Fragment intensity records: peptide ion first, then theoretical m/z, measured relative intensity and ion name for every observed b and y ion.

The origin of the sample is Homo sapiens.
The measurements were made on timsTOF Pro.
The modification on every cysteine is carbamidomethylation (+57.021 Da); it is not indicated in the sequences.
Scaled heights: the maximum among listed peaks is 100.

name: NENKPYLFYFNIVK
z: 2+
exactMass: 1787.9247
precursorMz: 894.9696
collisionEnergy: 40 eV
MZ: [583.283,620.377,783.440,1006.499,1043.592,1206.656,1303.708,1316.631,1430.674,1545.846]
intensity: [100.0,93.4,67.9,50.9,50.0,41.5,55.7,44.3,64.2,34.9]
ion: ["b5","y5","y6","b8","y8","y9","y10","b10","b11","y12"]

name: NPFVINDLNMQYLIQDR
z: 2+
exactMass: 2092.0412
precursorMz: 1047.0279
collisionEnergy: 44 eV
MZ: [290.146,359.171,418.204,458.240,531.289,571.324,644.373,685.367,800.394,807.436,913.478,935.495,1027.521,1066.535,1158.561,1180.578,1286.620,1293.662,1408.689,1522.732,1635.816]
intensity: [42.5,46.7,49.5,53.3,100.0,49.0,44.3,46.2,65.1,40.1,32.1,13.7,66.5,70.8,24.5,34.0,12.3,34.4,36.8,38.7,27.4]
ion: ["y2","b3","y3","b4","y4","b5","y5","b6","b7","y6","b8","y7","b9","y8","b10","y9","b11","y10","y11","y12","y13"]

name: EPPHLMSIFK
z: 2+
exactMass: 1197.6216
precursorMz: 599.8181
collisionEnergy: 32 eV
MZ: [294.181,407.265,494.297,574.298,625.338,705.339,738.422,875.481,905.455,972.534,1052.523,1069.586]
intensity: [33.9,24.0,33.5,30.9,45.4,19.4,43.4,10.2,10.5,100.0,36.8,12.2]
ion: ["y2","y3","y4","b5","y5","b6","y6","y7","b8","y8","b9","y9"]

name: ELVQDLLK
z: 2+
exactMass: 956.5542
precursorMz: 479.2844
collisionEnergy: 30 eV
MZ: [373.281,470.261,488.308,616.366,715.435,828.519]
intensity: [20.7,81.4,66.5,51.1,100.0,41.5]
ion: ["y3","b4","y4","y5","y6","y7"]

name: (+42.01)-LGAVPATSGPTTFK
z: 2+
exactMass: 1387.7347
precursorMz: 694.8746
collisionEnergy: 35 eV
MZ: [284.160,383.229,395.229,480.282,650.351,737.383,739.398]
intensity: [72.1,52.9,36.4,56.4,100.0,57.1,71.4]
ion: ["b3","b4","y3","b5","y6","y7","b8"]

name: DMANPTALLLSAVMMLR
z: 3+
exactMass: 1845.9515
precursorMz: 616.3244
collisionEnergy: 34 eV
MZ: [247.075,288.203,318.112,404.214,419.243,432.155,550.284,609.359,630.255,649.352,701.292,720.390,807.422,814.376,920.506,927.460,1033.590,1040.544,1146.674,1217.711]
intensity: [60.0,53.3,66.7,51.4,15.7,96.7,100.0,24.3,35.2,58.1,25.7,80.0,87.6,24.3,62.4,17.1,34.3,51.4,28.1,26.7]
ion: ["b2","y2","b3","y7(2+)","y3","b4","y4","y11(2+)","b6","y5","b7","y6","y7","b8","y8","b9","y9","b10","y10","y11"]

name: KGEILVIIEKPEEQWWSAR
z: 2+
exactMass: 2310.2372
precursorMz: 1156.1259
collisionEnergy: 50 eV
MZ: [428.250,541.334,640.403,705.347,753.487,866.571,995.614,1123.708,1188.543]
intensity: [70.9,43.6,59.0,59.0,77.8,100.0,61.5,47.0,47.0]
ion: ["b4","b5","b6","y5","b7","b8","b9","b10","y9"]

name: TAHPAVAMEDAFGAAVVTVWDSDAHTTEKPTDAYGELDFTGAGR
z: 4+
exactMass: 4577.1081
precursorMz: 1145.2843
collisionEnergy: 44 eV
MZ: [478.241,577.309,608.315,720.832,870.425,1014.979,1022.490,1241.562,1370.610,1371.618,1420.144]
intensity: [42.8,53.2,6.5,77.3,100.0,45.5,78.6,40.9,36.4,54.5,15.6]
ion: ["b5","b6","y6","b15(2+)","b18(2+)","y19(2+)","y10","b12","y25(2+)","y13","y26(2+)"]

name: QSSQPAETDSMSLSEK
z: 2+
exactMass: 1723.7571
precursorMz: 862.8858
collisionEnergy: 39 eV
MZ: [431.188,563.304,599.278,694.344,728.321,896.403,997.451,1197.530,1294.583]
intensity: [67.2,75.6,38.6,42.8,43.7,100.0,44.5,43.7,67.2]
ion: ["b4","y5","b6","y6","b7","y8","y9","y11","y12"]

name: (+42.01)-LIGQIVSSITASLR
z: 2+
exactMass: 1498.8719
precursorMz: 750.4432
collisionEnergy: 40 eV
MZ: [288.203,326.207,446.272,454.266,547.320,567.350,660.404,666.419,747.436,834.468,933.536,1046.620,1174.679]
intensity: [33.5,47.9,26.9,29.2,20.6,28.6,25.6,53.5,38.2,100.0,69.8,34.2,15.9]
ion: ["y2","b3","y4","b4","y5","b5","y6","b6","y7","y8","y9","y10","y11"]

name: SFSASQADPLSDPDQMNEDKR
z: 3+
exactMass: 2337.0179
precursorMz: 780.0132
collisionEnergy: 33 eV
MZ: [235.108,303.214,322.140,393.177,418.241,460.716,480.209,547.283,566.756,608.267,624.270,661.326,667.786,679.305,724.328,772.854,792.367,794.332,830.368,865.886,920.425,929.915,973.431,1004.468,1008.950,1035.452,1052.466,1132.505,1206.527,1247.532,1334.564]
intensity: [28.1,24.2,33.7,70.8,18.8,41.3,15.2,19.4,69.4,21.6,48.6,35.7,28.7,21.1,22.2,100.0,21.1,29.2,75.8,23.0,24.7,37.4,78.7,22.2,37.9,22.2,44.1,17.4,25.3,14.3,21.9]
ion: ["b2","y2","b3","b4","y3","y7(2+)","b5","y4","y9(2+)","b6","y10(2+)","y5","y11(2+)","b7","y12(2+)","y13(2+)","y6","b8","y14(2+)","y15(2+)","y7","y16(2+)","y17(2+)","b10","y18(2+)","y8","y19(2+)","y9","b12","y10","y11"]

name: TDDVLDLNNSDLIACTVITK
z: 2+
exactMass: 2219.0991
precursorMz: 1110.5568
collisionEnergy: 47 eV
MZ: [332.109,431.177,544.261,561.361,659.288,721.391,772.372,792.428,886.415,905.512,1000.458,1018.597,1087.490,1133.624,1202.517,1315.601,1334.698,1428.685,1448.741,1499.722,1676.852]
intensity: [32.5,52.6,35.6,25.3,100.0,29.9,76.3,44.8,30.4,37.1,11.9,47.4,35.6,30.4,16.5,21.1,25.3,19.1,35.6,24.2,32.0]
ion: ["b3","b4","b5","y5","b6","y6","b7","y7","b8","y8","b9","y9","b10","y10","b11","b12","y12","b13","y13","b14","y15"]